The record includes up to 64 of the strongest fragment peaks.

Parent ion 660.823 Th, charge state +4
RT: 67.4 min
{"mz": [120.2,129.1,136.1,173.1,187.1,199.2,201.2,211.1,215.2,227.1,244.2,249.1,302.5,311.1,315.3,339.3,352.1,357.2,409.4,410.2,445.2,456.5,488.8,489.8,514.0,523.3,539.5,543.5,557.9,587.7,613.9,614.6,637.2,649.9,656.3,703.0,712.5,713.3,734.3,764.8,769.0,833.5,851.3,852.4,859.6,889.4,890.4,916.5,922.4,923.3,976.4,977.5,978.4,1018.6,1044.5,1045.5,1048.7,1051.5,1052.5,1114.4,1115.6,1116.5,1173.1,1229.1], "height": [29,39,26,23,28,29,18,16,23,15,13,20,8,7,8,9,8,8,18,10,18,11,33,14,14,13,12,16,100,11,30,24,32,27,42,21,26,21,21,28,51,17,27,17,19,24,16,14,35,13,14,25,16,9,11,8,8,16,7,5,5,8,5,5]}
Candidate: HLSEHVDAPQLASGFEATINNFDK (confidence 0.99)
Explained intensity: 39%
Backbone bonds with an ion: 11 of 23
Source protein: Gamma-tubulin complex component 2 (Tubgcp2, Q921G8)
Residues: 807-830
Taxon: Mus musculus
Precursor neutral mass: 2639.263 Da
Annotated peaks:
120.2: immonium F
129.1: y1-H2O
302.5: b5(2+)
352.1: b6(2+)
445.2: b8(2+)
523.3: y4
557.9: b10(2+)
637.2: y5
649.9: b12(2+)
656.3: precursor-H2O(4+)
851.3: y7
852.4: y7 M+1
889.4: b8
890.4: b8 M+1
922.4: y8
923.3: y8 M+1
1051.5: y9
1052.5: y9 M+1
1114.4: b10
1116.5: b21(2+)

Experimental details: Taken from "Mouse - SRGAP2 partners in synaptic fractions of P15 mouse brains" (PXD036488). The sample was prepared from Mus musculus. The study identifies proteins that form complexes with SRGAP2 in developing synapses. Recorded for this sample: strain: Swiss; material: brain synaptic membrane fraction; time: postnatal day 15; extract: co-immunoprecipitation, on-bead tryptic digest. Protease for the digest: trypsin. MS instrument: Orbitrap Fusion | fragmentation: HCD. Fragments were measured at unit resolution, so match them within 0.5 m/z.